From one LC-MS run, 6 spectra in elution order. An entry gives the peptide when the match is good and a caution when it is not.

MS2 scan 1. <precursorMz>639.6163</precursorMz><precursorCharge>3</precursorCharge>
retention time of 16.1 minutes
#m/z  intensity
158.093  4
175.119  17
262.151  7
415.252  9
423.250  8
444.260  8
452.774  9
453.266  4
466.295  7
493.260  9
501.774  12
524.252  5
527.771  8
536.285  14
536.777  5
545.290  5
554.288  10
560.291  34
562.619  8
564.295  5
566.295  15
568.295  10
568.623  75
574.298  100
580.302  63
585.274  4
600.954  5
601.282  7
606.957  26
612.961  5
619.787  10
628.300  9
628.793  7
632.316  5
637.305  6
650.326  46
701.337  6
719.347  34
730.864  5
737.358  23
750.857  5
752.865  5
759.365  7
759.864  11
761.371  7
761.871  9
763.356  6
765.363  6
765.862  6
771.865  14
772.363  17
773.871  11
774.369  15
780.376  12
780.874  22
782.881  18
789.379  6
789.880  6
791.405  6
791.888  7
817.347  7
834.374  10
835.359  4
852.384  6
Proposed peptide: [TMTpro]-S[Phospho]GSRGRDS[Phospho]PYQSR, 70%; alternatively [TMTpro]-SGS[Phospho]RGRDS[Phospho]PYQSR, 25%
Precursor neutral mass: 1915.827 Da
Peak identities, assuming the first: 158.093 y1-NH3 | 175.119 y1 | 262.151 y2 | 444.260 b6-H3PO4²⁺ | 501.774 b7-H3PO4²⁺ | 524.252 y9-H3PO4²⁺ | 585.274 b8-H3PO4²⁺ | 606.957 prec-H3PO4³⁺ | 632.316 y5-H2O | 650.326 y5 | 719.347 y6-H3PO4 | 772.363 b4 | 834.374 y7-H3PO4

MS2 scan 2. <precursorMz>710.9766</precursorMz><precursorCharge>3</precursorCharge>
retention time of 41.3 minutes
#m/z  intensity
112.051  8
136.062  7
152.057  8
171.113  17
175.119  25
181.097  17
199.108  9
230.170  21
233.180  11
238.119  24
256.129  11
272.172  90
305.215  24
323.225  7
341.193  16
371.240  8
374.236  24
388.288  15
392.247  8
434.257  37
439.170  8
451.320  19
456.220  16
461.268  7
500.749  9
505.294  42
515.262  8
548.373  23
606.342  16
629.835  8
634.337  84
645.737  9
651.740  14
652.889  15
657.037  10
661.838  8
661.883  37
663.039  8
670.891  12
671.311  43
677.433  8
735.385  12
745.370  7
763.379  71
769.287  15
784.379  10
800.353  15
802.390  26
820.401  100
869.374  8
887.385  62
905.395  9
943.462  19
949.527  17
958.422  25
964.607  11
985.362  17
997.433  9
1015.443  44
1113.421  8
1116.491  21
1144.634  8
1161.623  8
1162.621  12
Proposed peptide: [TMTpro]-EAEEGPTGASESQDS[Phospho]PR, 99%
Modified residues: a TMTpro tag on the N-terminus and phosphorylation on S15; Bond coverage: 11 of 16; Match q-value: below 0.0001; Precursor neutral mass: 2129.908 Da
Peak identities: 171.113 internal PT-CO | 175.119 y1 | 181.097 internal PT-H2O | 199.108 internal PT | 238.119 internal GPT-H2O | 256.129 internal GPT | 272.172 y2 | 305.215 tag ion | 341.193 y3-H3PO4 | 434.257 b1 | 439.170 y3 | 456.220 y4-H3PO4 | 505.294 b2 | 606.342 a3 | 634.337 b3 | 671.311 y6-H3PO4 | 735.385 a4 | 745.370 b4-H2O | 763.379 b4 | 769.287 y6 | 800.353 y7-H3PO4 | 802.390 b5-H2O | 820.401 b5 | 887.385 y8-H3PO4 | 958.422 y9-H3PO4 | 985.362 y8 | 1015.443 y10-H3PO4 | 1113.421 y10 | 1116.491 y11-H3PO4

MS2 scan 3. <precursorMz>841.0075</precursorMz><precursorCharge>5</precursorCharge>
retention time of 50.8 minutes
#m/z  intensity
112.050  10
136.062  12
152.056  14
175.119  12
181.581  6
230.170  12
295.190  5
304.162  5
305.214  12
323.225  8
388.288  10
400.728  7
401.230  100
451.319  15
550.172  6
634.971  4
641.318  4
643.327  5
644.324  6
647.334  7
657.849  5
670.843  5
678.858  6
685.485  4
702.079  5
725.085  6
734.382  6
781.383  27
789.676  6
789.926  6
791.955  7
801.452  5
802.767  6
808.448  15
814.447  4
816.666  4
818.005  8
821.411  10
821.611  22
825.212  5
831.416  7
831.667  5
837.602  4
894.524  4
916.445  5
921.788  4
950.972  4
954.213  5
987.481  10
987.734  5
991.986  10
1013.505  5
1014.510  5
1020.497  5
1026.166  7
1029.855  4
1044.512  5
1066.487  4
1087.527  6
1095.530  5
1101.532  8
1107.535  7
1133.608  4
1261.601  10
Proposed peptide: [TMTpro]-AGRPDPEPSEPSK[TMTpro]EDQESSDRRPPS[Phospho]PPGPEER, 85%
Modified residues: a TMTpro tag on the N-terminus, a TMTpro tag on K13 and phosphorylation on S25; Bond coverage: 8 of 31; Precursor neutral mass: 4200.001 Da
Peak identities: 175.119 y1 | 295.190 b3²⁺ | 304.162 y2 | 305.214 tag ion | 401.230 b5²⁺ | 670.843 b10²⁺ | 678.858 y12-H3PO4²⁺ | 734.382 b15³⁺ | 781.383 y7 | 801.452 b5 | 821.411 prec-H3PO4⁵⁺ | 821.611 prec-H3PO4⁵⁺ 13C | 837.602 prec-NH3⁵⁺ | 916.445 b20³⁺ | 1044.512 y10-H3PO4

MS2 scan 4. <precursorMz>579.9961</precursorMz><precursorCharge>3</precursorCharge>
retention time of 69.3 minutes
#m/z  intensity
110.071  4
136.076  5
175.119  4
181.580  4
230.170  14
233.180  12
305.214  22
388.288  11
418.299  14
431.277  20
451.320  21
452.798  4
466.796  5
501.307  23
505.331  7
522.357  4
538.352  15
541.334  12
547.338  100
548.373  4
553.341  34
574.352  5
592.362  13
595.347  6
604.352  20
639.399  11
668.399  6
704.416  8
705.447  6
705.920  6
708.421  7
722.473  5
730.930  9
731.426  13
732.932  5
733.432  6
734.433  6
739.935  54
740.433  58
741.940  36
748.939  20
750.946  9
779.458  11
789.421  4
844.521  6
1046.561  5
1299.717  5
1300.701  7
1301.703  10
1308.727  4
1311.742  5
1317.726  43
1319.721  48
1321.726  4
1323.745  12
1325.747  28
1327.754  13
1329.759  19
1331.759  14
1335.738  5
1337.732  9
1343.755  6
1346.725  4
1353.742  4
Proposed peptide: [TMTpro]-LSSLRAS[Phospho]TSK[TMTpro], 99%
Modified residues: a TMTpro tag on the N-terminus, phosphorylation on S7 and a TMTpro tag on K10; Bond coverage: 9 of 9; Precursor neutral mass: 1736.966 Da
Peak identities: 305.214 tag ion | 418.299 b1 | 431.277 b5²⁺ | 451.320 y1 | 466.796 b6²⁺ | 501.307 b7-H3PO4²⁺ | 505.331 b2 | 538.352 y2 | 547.338 prec-H3PO4³⁺ | 574.352 b3-H2O | 592.362 b3 | 595.347 b9-H3PO4²⁺ | 639.399 y3 | 705.447 b4 | 708.421 y4-H3PO4 | 779.458 y5-H3PO4 | 844.521 b5-NH3

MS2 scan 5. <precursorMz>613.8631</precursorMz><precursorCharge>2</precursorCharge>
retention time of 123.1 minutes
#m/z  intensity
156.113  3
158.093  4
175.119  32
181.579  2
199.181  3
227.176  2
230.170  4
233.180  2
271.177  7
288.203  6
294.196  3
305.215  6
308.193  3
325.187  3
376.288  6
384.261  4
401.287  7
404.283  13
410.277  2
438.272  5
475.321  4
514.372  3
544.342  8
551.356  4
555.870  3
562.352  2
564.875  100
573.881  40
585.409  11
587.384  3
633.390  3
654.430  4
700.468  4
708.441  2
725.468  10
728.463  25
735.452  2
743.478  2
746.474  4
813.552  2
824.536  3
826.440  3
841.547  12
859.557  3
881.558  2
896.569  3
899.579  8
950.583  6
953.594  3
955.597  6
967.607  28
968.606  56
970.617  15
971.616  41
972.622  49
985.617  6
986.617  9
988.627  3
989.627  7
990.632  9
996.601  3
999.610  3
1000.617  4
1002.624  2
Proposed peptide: [TMTpro]-LGS[Phospho]ALLIR, 99%
Modified residues: a TMTpro tag on the N-terminus and phosphorylation on S3; Bond coverage: 6 of 7; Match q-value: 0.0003; Precursor neutral mass: 1225.712 Da
Peak identities: 158.093 y1-NH3 | 175.119 y1 | 271.177 y2-NH3 | 288.203 y2 | 305.215 tag ion | 384.261 y3-NH3 | 401.287 y3 | 475.321 b2 | 514.372 y4 | 544.342 b3-H3PO4 | 564.875 prec-H3PO4²⁺ | 585.409 y5 | 654.430 y6-H3PO4 | 728.463 b5-H3PO4 | 826.440 b5 | 841.547 b6-H3PO4

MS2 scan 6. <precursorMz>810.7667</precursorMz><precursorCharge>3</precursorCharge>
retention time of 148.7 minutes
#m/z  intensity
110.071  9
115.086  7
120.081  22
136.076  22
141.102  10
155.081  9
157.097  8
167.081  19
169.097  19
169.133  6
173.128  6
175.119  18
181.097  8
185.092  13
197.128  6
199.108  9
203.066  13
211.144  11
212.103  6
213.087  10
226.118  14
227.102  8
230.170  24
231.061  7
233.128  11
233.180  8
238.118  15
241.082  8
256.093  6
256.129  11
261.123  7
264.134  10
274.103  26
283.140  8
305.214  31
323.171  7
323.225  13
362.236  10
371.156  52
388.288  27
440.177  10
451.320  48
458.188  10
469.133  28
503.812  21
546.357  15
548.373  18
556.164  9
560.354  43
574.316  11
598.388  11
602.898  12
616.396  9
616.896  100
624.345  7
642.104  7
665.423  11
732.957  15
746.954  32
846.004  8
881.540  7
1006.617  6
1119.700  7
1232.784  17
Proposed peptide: [TMTpro]-GPDK[TMTpro]LLPYPTLASPAS[Phospho]D, 98%
Modified residues: a TMTpro tag on the N-terminus, a TMTpro tag on K4 and phosphorylation on S16; Bond coverage: 10 of 16; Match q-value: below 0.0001; Precursor neutral mass: 2429.278 Da
Peak identities: 136.076 imm Y | 141.102 internal PA-CO | 157.097 internal SP-CO | 167.081 internal SP-H2O | 169.097 internal PA | 181.097 internal PT-H2O | 185.092 internal SP | 199.108 internal PT | 203.066 y2-H3PO4 | 211.144 internal LP | 213.087 internal PD | 233.128 internal PY-CO | 238.118 internal ASP-H2O | 256.129 internal ASP | 261.123 internal PY | 274.103 y3-H3PO4 | 305.214 tag ion | 362.236 b1 | 371.156 y4-H3PO4 | 458.188 y5-H3PO4 | 469.133 y4 | 503.812 b4²⁺ | 556.164 y5 | 560.354 b5²⁺ | 574.316 b3 | 616.896 b6²⁺ | 665.423 b7²⁺ | 746.954 b8²⁺ | 846.004 b10²⁺ | 1006.617 b4 | 1119.700 b5 | 1232.784 b6

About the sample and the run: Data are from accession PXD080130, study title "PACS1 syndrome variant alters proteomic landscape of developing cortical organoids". The sample material stems from Homo sapiens. Sample conditions: material: cortical organoids. Enzyme: trypsin. Measured on Orbitrap Fusion Lumos (HCD).